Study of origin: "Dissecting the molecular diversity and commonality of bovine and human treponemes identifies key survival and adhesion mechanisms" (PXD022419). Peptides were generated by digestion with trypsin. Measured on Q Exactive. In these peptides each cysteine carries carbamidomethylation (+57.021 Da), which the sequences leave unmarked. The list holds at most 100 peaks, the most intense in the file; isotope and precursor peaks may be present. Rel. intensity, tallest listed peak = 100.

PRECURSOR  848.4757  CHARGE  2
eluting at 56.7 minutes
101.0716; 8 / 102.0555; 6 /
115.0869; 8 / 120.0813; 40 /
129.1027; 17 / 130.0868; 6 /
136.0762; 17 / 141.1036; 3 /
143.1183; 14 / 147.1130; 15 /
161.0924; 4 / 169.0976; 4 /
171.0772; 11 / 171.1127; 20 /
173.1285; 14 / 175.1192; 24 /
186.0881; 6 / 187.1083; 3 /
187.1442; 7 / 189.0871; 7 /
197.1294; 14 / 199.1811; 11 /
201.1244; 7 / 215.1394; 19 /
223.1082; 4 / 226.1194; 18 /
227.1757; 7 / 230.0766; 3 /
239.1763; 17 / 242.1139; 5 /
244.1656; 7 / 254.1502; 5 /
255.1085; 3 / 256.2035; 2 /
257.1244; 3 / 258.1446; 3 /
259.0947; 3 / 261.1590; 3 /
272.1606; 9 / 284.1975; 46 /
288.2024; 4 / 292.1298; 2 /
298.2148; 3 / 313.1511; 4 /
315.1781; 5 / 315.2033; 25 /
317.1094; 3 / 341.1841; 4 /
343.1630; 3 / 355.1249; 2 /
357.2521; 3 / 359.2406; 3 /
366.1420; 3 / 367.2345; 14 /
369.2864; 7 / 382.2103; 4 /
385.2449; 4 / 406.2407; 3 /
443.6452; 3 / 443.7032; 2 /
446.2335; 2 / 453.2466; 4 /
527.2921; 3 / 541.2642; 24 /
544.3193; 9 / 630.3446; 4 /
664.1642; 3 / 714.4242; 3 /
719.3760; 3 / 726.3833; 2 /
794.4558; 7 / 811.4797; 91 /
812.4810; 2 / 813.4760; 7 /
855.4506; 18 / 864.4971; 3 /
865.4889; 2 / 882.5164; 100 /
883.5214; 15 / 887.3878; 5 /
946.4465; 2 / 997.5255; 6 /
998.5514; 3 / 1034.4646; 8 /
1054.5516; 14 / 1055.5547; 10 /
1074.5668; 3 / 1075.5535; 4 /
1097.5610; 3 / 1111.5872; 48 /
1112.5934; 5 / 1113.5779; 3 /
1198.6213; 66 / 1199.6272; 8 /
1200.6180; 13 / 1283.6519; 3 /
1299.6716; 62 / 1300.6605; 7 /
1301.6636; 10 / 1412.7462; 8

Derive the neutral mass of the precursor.
Take the m/z, subtract 1.00728, multiply what remains by 2, and you get 1694.937 Da.

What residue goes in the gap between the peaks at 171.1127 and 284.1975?
Gap: 113.0848 | Match: leucine or isoleucine (L/I) | Residue mass: 113.0841

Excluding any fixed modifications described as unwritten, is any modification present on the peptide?
The answer is no.

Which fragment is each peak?
141.1036 AP-CO internal; 143.1183 a2; 161.0924 TS-CO internal; 169.0976 AP internal; 171.0772 TS-H2O internal; 171.1127 b2; 175.1192 y1; 186.0881 NA internal; 187.1442 LT-CO internal; 189.0871 TS internal; 197.1294 LT-H2O internal; 199.1811 IL-CO internal; 215.1394 LT internal; 226.1194 APG internal; 227.1757 IL internal; 230.0766 GGD internal; 256.2035 a3; 257.1244 NAA internal; 284.1975 b3; 288.2024 y2; 317.1094 SGGD internal; 359.2406 y3; 382.2103 PGLN internal; 385.2449 GILT internal; 453.2466 PGLNA internal; 527.2921 y5-NH3; 544.3193 y5; 714.4242 y7; 794.4558 y8-NH3; 811.4797 y8; 812.4810 y8 iso1; 865.4889 y9-NH3; 882.5164 y9; 883.5214 y9 iso1; 1054.5516 y11; 1055.5547 y11 iso1; 1111.5872 y12; 1112.5934 y12 iso1; 1198.6213 y13; 1199.6272 y13 iso1; 1299.6716 y14; 1412.7462 y15

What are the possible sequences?
LGILTSGGDAPGLNAAIR, 99%

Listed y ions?
y1, y2, y3, y5, y7, y8, y9, y11, y12, y13, y14 and y15.